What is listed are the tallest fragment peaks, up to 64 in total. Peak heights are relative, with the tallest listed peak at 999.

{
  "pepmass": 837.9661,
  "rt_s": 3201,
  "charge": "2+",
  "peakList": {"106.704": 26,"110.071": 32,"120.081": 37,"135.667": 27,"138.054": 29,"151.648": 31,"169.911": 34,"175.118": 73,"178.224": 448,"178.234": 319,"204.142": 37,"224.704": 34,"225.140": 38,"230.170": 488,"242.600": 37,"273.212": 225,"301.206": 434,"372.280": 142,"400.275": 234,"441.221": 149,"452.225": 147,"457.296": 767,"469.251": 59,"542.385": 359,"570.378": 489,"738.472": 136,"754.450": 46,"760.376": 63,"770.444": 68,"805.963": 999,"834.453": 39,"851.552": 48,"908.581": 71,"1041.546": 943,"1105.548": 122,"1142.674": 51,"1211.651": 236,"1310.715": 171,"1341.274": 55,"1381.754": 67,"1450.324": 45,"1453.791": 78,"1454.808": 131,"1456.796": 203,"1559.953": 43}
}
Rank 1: [+229.1629]-AVGIPALGFSPM[+15.9949]NR
Confidence: secure
PTMs: a TMT 6/10/11-plex tag on the N-terminus and oxidation on M12
Calculated mass: 1673.9126 Da
Explained intensity: 74%
Backbone bonds with an ion: 9 of 13
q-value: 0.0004
Precursor neutral mass: 1673.918 Da
Stretches of unproven order: P5-A6, F9-S10, P11-N13
Peak labels:
175.118,y1
1105.548,y10
301.206,b1
400.275,b2
457.296,b3
570.378,b4
738.472,b6
851.552,b7
908.581,b8
1142.674,b10
469.251,y4-CH4SO
760.376,y7-CH4SO
1041.546,y10-CH4SO
1211.651,y12-CH4SO
1310.715,y13-CH4SO
273.212,a1
372.280,a2
542.385,a4
805.963,parent-CH4SO++
120.081,imm F
230.170,intact tag

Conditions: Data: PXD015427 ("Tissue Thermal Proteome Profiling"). Sample from Rattus norvegicus. The peptides come from proteins digested with trypsin. How were the spectra acquired? On Q Exactive, using HCD.